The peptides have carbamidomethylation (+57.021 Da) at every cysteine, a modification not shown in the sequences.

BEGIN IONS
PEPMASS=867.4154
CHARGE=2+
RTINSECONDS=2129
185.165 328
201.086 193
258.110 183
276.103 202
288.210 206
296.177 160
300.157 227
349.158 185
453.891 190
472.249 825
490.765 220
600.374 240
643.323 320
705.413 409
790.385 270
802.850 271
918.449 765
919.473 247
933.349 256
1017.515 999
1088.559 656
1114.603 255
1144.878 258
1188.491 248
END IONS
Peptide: LGEAM[Oxidation]QAVQFGNPAER, probability 90%
Modifications: oxidation on M5
Matched intensity: 57%
Bond coverage: 7 of 15
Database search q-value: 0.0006
Order not fixed by the main ion series: L1-E3, A4-Q6, G11-N12, P13-R16
Labelled peaks:
  201.086 EA internal
  258.110 GEA internal
  276.103 M[Oxidation]Q internal
  300.157 b(3)
  472.249 y(4)
  643.323 y(6)
  790.385 y(7)
  918.449 y(8)
  1017.515 y(9)
  1088.559 y(10)

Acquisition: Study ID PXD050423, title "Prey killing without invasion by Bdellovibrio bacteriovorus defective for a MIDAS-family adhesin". Experimental condition: organism: Escherichia coli prey with Bdellovibrio bacteriovorus predator; strain: B. bacteriovorus HD100 Δbd0875 on E. coli S17-1; material: empty bdelloplasts enriched by Percoll gradient; genotype: predator deletion of bd0875 (MIDAS adhesin). The protease here was trypsin. The fragmentation method was HCD, and the measurements were made on Q Exactive.